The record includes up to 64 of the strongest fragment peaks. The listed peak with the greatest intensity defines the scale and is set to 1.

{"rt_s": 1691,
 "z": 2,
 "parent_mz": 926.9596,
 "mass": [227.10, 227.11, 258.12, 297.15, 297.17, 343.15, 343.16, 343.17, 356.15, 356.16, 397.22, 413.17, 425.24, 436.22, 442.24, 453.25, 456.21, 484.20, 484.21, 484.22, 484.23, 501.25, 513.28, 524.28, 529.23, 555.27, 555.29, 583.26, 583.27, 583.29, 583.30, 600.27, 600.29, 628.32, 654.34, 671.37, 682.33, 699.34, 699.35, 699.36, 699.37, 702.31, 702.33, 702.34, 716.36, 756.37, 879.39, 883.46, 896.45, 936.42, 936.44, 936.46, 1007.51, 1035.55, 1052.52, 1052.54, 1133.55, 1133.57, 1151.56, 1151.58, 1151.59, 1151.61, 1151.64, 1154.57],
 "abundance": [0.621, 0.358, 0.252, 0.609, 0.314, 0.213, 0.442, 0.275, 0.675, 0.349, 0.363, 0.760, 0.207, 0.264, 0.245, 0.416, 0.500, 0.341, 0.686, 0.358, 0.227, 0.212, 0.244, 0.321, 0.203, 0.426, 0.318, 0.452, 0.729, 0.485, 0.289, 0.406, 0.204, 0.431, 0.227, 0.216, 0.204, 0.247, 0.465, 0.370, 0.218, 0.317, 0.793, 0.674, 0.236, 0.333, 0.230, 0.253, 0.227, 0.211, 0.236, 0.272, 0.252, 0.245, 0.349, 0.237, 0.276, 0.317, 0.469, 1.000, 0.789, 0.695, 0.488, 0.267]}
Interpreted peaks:
m/z 702.33: y7
m/z 1154.57: y12
m/z 628.32: b6
m/z 699.35: b7
m/z 756.37: b8
m/z 1052.52: b11
m/z 1151.58: b12
m/z 1133.57: b12-18
Putative peptide: GVVDAWAGPAQVPEEGAVT (prob. 90%)
PTMs: none | Theoretical neutral mass: 1851.9003 Da | Intensity explained: 16% | Backbone bonds with an ion: 5 of 18 | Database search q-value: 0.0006 | Source protein: Leukosialin (SPN, P16150) | Residues: 298-316 | Measured neutral mass: 1851.905 Da | Order not shown by the fragments: G1-W6, P9-Q11, P13-T19

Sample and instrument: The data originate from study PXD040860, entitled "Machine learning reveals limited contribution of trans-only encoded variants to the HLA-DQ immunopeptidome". The sample was obtained from Homo sapiens. The samples were not digested with a protease. Acquisition was done on TripleTOF 5600.